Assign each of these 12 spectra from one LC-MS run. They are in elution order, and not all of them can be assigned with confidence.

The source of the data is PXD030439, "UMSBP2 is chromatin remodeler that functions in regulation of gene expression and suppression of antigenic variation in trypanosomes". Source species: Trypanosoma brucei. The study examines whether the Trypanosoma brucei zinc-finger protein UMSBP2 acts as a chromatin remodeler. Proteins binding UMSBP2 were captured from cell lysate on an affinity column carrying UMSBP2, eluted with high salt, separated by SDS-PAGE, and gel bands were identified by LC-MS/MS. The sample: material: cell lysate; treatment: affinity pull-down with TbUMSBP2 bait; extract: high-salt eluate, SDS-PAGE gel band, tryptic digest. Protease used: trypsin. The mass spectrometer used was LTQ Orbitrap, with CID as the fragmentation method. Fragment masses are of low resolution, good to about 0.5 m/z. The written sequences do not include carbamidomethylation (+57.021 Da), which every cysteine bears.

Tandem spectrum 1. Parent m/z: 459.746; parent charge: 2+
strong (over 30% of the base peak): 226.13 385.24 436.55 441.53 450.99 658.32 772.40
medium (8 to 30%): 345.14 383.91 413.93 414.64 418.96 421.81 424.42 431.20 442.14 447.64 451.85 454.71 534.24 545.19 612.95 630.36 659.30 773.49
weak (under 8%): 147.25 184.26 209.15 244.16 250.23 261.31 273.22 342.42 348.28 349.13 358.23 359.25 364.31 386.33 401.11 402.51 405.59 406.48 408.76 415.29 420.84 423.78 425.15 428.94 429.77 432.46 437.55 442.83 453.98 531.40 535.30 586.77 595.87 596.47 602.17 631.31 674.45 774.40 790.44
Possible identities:
#1 RLDCINK | 0.40
#2 other | 0.60
Observed mass: 917.477 Da
Fragment assignments: 147.25 [y1], 534.24 [y4], 385.24 [b3], 545.19 [b4], 658.32 [b5], 772.40 [b6], 244.16 [y2-NH3], 630.36 [a5], 450.99 [parent-H2O^2+], 386.33 [b3 iso1], 535.30 [y4 iso1], 659.30 [b5 iso1], 773.49 [b6 iso1]

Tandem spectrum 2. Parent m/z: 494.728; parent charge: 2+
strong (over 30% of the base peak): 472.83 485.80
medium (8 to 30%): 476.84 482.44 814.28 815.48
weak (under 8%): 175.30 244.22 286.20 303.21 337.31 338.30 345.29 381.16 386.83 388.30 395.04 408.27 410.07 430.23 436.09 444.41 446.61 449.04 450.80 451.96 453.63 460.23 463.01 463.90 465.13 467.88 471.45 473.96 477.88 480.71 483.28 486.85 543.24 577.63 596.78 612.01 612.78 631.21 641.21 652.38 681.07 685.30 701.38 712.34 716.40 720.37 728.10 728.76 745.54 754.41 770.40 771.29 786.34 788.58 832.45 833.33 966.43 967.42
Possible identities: not identified
Observed mass: 987.441 Da

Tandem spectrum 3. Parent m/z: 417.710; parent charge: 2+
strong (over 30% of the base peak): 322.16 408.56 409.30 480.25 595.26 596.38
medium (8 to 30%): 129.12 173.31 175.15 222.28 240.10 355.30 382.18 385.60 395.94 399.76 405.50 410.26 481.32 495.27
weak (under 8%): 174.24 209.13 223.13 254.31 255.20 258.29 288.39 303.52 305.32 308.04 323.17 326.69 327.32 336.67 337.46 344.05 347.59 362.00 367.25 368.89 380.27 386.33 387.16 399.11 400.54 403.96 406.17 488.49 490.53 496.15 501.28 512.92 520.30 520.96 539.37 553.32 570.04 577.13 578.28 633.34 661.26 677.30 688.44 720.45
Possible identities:
#1 [-17.0265]-QKDASFR | 0.98
Modifications: cyclisation to pyroglutamate on the N-terminus
Taxon: Trypanosoma brucei
Observed mass: 833.405 Da
Residues whose order the peaks leave open: Q1-K2, A4-S5
Fragment assignments: 175.15 [y1], 322.16 [y2], 480.25 [y4], 595.26 [y5], 240.10 [b2], 355.30 [b3], 495.27 [b5-H2O], 408.56 [parent-H2O^2+], 481.32 [y4 iso1], 596.38 [y5 iso1]

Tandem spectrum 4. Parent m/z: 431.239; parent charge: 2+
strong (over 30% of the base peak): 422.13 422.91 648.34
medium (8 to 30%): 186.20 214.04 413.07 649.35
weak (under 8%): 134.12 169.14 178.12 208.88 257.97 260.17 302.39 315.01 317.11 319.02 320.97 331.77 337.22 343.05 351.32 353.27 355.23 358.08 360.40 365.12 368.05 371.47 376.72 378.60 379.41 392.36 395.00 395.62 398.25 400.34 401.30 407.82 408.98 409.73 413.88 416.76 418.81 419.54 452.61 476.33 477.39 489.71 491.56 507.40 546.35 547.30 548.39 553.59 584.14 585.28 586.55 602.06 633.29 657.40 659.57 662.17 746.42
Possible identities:
#1 NVTASELK | 0.40
#2 other | 0.60
Observed mass: 860.463 Da
Fragment assignments: 260.17 [y2], 547.30 [y5], 648.34 [y6], 214.04 [b2], 315.01 [b3], 186.20 [a2], 422.13 [parent-H2O^2+], 548.39 [y5 iso1], 649.35 [y6 iso1]

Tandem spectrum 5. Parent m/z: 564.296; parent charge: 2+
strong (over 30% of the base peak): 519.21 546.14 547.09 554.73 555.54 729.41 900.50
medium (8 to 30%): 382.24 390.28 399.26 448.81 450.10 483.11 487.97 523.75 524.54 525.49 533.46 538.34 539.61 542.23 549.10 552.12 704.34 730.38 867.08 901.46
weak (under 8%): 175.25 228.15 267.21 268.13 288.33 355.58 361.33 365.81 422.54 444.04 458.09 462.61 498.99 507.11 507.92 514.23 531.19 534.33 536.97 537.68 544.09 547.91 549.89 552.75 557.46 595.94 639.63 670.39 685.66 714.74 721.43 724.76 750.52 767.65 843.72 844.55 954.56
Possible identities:
#1 LNGNPLETNR | 0.95
Modifications: none
Taxon: Trypanosoma brucei
Observed mass: 1126.577 Da
Residues whose order the peaks leave open: L1-N2, G3-N4, P5-L6, T8-N9
Fragment assignments: 175.25 [y1], 390.28 [y3], 519.21 [y4], 729.41 [y6], 900.50 [y8], 228.15 [b2], 399.26 [b4], 267.21 [b3-H2O], 382.24 [b4-NH3], 721.43 [b7-NH3], 555.54 [parent-H2O^2+], 730.38 [y6 iso1], 901.46 [y8 iso1]

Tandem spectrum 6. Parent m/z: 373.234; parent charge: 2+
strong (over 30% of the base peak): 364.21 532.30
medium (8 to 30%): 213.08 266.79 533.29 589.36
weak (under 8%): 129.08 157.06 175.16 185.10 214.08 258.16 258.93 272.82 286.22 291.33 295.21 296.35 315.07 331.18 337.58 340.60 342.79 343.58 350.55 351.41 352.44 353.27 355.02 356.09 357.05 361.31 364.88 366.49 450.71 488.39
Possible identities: no confident match
Observed mass: 744.453 Da

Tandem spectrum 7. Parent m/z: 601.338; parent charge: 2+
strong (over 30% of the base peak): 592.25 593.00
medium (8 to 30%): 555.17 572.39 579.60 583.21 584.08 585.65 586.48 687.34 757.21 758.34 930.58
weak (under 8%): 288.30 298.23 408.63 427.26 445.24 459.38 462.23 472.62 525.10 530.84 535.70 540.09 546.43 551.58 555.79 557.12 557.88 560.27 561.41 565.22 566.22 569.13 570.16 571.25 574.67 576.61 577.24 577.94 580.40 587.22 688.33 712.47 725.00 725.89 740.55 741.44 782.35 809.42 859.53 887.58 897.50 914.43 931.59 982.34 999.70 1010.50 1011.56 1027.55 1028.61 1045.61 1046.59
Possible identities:
#1 RDAGLNLSSLR | 0.85
#2 other | 0.15
Modifications: none
Taxon: Trypanosoma brucei
Observed mass: 1200.661 Da
Residues whose order the peaks leave open: A3-L7, L10-R11
Fragment assignments: 462.23 [y4], 930.58 [y9], 1045.61 [y10], 740.55 [b7], 914.43 [b9], 445.24 [y4-NH3], 809.42 [b8-H2O], 897.50 [b9-NH3], 1010.50 [b10-NH3], 712.47 [a7], 592.25 [parent-H2O^2+], 931.59 [y9 iso1], 1011.56 [b10-NH3 iso1], 1046.59 [y10 iso1]

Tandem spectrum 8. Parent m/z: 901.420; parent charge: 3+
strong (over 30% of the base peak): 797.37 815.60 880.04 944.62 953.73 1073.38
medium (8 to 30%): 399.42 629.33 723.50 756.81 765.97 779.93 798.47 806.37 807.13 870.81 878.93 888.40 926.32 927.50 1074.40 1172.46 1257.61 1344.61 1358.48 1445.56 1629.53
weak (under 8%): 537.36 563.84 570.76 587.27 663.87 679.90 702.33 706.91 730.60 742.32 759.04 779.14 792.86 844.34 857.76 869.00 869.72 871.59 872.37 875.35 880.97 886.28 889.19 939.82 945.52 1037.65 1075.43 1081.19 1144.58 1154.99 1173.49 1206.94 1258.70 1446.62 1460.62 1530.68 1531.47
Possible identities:
#1 IYLYDEYGNLNCCARFPFSATK | 0.30
#2 DAVMCCHAAVEVTIAQHYNDQLR with an M+1 precursor | 0.25
#3 other | 0.45
The evidence is split between these peptides.
Observed mass: 2701.238 Da
Fragment assignments for the leading candidate: 1344.61 [y11], 1358.48 [b11], 679.90 [b11^2+], 875.35 [b14^2+], 663.87 [y11-H2O^2+], 399.42 [y7^2+ or b6^2+], 765.97 [y19-H2O^3+ or y19-NH3^3+], 797.37 [y7 or b6], 944.62 [b15-H2O^2+ or y16-H2O^2+], 953.73 [y16^2+ or b15^2+]

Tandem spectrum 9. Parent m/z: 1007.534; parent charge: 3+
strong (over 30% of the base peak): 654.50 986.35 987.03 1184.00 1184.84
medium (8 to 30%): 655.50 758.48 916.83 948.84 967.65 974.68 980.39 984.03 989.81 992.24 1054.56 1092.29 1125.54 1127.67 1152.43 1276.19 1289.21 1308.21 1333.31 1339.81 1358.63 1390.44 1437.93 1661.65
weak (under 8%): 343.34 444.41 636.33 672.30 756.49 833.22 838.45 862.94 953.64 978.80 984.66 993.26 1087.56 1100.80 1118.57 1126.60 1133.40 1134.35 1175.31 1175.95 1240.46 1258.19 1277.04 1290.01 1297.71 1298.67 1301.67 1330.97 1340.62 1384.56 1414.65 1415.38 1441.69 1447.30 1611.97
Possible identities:
#1 KIDITGKPM[+15.9949]VM[+15.9949]IGYGSGDASEAIPITPVK | 0.99
Modifications: oxidation on M9 and oxidation on M11
Taxon: Trypanosoma brucei
Observed mass: 3019.580 Da
Residues whose order the peaks leave open: K1-I2, D3-I4, T5-K7, P8-I12, G13-Y14, G17-D18, P24-I25, P27-K29
Fragment assignments: 343.34 [y3], 444.41 [y4], 654.50 [y6], 838.45 [y8], 967.65 [y9], 1054.56 [y10], 1125.54 [y11], 1297.71 [y13], 1384.56 [y14], 1441.69 [y15], 1661.65 [y17], 1133.40 [y22^2+], 1276.19 [y25^2+], 1390.44 [y27^2+], 756.49 [b7], 948.84 [b18^2+], 984.03 [b19^2+], 1092.29 [b21^2+], 1127.67 [b22^2+], 1184.00 [b23^2+], 1289.21 [b25^2+], 1339.81 [b26^2+], 636.33 [y6-H2O], 1118.57 [b22-H2O^2+], 1437.93 [b28^2+ or y28-H2O^2+], 655.50 [y6 iso1], 1126.60 [y11 iso1], 1298.67 [y13 iso1]

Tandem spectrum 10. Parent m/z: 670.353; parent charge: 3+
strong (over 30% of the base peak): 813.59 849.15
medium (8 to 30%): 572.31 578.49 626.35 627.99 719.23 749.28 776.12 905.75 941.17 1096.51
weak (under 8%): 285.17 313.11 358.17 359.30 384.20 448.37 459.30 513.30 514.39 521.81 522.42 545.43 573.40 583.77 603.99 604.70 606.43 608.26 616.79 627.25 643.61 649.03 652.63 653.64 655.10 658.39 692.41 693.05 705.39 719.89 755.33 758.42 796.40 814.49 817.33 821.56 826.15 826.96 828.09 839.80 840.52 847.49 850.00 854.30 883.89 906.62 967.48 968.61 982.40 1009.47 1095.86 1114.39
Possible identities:
#1 GAAIAELEVLM[+15.9949]HGEITNPK | 0.99
Modifications: oxidation on M11
Taxon: Trypanosoma brucei
Observed mass: 2008.037 Da
Residues whose order the peaks leave open: G1-A2, M11-H12, G13-E14, N17-K19
Fragment assignments: 358.17 [y3], 459.30 [y4], 572.31 [y5], 758.42 [y7], 521.81 [y9^2+], 578.49 [y10^2+], 692.41 [y12^2+], 749.28 [y13^2+], 813.59 [y14^2+], 849.15 [y15^2+], 905.75 [y16^2+], 941.17 [y17^2+], 313.11 [b4], 384.20 [b5], 513.30 [b6], 755.33 [b8], 719.23 [b14^2+], 776.12 [b15^2+], 1096.51 [b11-H2O], 285.17 [a4], 626.35 [b7 or b12^2+], 627.99 [y11^2+ or y17^3+], 573.40 [y5 iso1]

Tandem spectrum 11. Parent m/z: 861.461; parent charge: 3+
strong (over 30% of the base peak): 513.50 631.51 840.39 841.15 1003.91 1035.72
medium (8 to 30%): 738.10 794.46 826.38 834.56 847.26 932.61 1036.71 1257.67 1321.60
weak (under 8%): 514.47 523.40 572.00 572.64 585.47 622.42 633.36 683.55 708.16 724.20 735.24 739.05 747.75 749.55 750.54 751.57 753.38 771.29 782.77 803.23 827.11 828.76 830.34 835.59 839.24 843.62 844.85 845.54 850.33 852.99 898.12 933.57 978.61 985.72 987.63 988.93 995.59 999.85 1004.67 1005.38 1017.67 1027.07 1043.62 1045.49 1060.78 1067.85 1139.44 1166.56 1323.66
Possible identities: unassigned
Observed mass: 2581.361 Da

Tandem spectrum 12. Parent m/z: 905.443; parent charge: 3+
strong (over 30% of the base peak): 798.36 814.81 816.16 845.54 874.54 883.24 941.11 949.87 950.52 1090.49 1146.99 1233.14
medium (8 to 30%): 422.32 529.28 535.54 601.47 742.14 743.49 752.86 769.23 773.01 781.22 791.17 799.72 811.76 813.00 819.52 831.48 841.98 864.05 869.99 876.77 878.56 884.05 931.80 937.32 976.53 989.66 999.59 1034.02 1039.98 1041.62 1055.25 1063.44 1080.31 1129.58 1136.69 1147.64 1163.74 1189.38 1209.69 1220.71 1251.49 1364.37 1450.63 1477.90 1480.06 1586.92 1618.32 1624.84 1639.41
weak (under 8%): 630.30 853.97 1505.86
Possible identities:
#1 GTGGSDNQVPQSTM[+15.9949]M[+15.9949]TTLLDLLFQK | 0.90
Modifications: oxidation on M14 and oxidation on M15
Taxon: Trypanosoma brucei
Observed mass: 2713.307 Da
Residues whose order the peaks leave open: G1-N7, P10-Q11, M14-T16, Q24-K25
Fragment assignments: 422.32 [y3], 535.54 [y4], 876.77 [y7], 989.66 [y8], 743.49 [y12^2+], 1586.92 [y13], 949.87 [y16^2+], 999.59 [y17^2+], 1063.44 [y18^2+], 816.16 [b9], 1041.62 [b11], 1624.84 [b16], 813.00 [b16^2+], 976.53 [b19^2+], 1034.02 [b20^2+], 1146.99 [b22^2+], 1220.71 [b23^2+], 630.30 [y5-H2O], 941.11 [y16-H2O^2+], 798.36 [b9-H2O], 1505.86 [b15-H2O], 1090.49 [b21^2+ or y9]